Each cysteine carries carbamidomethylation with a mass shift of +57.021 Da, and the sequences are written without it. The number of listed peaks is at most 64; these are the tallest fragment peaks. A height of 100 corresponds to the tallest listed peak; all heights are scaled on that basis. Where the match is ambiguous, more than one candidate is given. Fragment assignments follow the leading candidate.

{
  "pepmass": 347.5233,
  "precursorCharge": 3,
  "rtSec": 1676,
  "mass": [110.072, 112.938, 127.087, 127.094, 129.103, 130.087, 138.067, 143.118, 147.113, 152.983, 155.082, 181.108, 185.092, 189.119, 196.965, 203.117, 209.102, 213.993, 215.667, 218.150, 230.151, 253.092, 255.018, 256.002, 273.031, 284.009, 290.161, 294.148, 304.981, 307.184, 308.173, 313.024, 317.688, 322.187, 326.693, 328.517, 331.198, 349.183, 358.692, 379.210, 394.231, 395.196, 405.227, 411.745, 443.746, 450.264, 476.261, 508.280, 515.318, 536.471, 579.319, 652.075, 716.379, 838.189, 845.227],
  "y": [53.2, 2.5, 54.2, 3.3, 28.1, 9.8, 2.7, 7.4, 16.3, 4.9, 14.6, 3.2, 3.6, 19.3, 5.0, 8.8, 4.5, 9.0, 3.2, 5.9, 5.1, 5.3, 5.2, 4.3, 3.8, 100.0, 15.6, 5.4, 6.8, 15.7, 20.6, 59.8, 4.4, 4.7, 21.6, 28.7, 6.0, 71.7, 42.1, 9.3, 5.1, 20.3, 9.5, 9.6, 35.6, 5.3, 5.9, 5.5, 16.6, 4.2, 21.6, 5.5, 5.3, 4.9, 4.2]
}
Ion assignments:
| m/z | ion |
|---|---|
| 147.11 | y1 |
| 294.15 | y2 |
| 395.20 | y3 |
| 508.28 | y4 |
| 579.32 | y5 |
| 290.16 | y5^2 |
| 716.38 | y6 |
| 358.69 | y6^2 |
| 443.75 | y8^2 |
| 328.52 | y9^3 |
| 155.08 | b2 |
| 129.10 | y1-18 |
| 130.09 | y1-17 |
| 230.15 | y2-64 |
| 331.20 | y3-64 |
| 515.32 | y5-64 |
| 326.69 | y6-64^2 |
| 411.75 | y8-64^2 |
| 127.09 | a2 |
| 308.17 | int(GLH) |
| 322.19 | int(LHA) |
| 379.21 | int(GLHA) |
| 405.23 | int(PGLH) |
| 476.26 | int(PGLHA) |
| 110.07 | immonium H |
Putative IDs: {"GPGLHAITM[Oxidation]K": "99%"}
Share of listed intensity explained: 54%

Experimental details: The sample was obtained from Homo sapiens. Fragmentation | HCD.